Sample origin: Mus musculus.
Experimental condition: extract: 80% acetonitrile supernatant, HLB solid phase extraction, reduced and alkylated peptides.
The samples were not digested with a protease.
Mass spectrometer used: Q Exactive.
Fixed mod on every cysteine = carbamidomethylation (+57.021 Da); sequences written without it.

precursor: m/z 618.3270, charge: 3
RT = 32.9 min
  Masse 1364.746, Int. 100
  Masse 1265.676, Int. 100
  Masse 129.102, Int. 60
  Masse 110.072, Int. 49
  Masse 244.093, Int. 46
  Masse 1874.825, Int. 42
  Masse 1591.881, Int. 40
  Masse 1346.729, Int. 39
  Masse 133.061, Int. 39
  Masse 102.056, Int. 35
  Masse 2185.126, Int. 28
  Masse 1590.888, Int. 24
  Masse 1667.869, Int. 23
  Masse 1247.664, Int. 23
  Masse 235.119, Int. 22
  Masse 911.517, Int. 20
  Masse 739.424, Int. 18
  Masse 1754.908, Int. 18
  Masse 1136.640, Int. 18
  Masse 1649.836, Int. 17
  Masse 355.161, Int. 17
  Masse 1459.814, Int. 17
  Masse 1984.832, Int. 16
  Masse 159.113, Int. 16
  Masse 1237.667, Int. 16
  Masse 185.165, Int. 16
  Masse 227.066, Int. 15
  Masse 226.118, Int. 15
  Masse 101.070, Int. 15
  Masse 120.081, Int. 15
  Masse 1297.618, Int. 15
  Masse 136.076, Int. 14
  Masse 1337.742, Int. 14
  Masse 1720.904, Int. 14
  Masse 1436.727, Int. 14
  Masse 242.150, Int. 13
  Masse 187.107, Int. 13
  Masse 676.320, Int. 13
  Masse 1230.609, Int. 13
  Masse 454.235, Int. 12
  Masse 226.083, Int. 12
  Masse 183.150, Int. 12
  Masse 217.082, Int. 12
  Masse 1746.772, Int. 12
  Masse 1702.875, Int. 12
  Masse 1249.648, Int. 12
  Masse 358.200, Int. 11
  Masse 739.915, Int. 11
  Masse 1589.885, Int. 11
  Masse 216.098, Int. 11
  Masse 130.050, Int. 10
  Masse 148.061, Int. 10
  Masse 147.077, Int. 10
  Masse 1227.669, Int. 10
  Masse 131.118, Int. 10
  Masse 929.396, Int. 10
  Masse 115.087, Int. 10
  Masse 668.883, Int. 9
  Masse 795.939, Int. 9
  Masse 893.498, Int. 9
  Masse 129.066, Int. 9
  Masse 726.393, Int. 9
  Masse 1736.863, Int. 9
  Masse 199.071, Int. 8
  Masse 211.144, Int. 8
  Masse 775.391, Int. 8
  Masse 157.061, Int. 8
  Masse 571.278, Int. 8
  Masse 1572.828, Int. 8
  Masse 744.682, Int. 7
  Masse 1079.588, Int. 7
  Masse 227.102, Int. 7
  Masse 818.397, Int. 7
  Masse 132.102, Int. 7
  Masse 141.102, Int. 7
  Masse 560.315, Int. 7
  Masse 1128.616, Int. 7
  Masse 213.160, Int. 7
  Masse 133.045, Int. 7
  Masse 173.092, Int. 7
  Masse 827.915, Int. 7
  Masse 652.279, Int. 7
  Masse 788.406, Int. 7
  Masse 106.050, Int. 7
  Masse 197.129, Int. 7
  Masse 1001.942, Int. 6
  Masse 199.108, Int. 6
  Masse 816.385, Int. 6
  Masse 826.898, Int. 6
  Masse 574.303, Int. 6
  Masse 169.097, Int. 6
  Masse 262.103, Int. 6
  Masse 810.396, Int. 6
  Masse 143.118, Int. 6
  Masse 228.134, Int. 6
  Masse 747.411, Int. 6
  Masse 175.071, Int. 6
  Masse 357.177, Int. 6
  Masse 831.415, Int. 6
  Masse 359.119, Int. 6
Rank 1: HPIKHQGLPQEVLNEN, 99%
Mods: none
Formula: C81H129N25O25
Theoretical neutral mass: 1851.9591 Da
Precursor mass error: +0.0 ppm
Intensity explained: 43%
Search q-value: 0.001
Annotated peaks: {"Imm-Q": 101.070, "Imm-E": 102.056, "Imm-H": 110.072, "y(1)": 133.061, "b(2)": 235.119, "y(2)-18": 244.093, "y(2)": 262.103, "internal PQE": 355.161, "internal QEV": 357.177, "y(3)-17": 359.119, "b(10)-17^2": 560.315, "y(5)-17": 571.278, "b(13)^2": 739.424, "b(8)-18": 893.498, "b(8)": 911.517, "b(10)": 1136.640, "b(11)-18": 1247.664, "b(11)": 1265.676, "b(12)-18": 1346.729, "b(12)": 1364.746, "b(13)-18": 1459.814, "b(14)": 1591.881, "b(15)-18": 1702.875, "b(15)": 1720.904}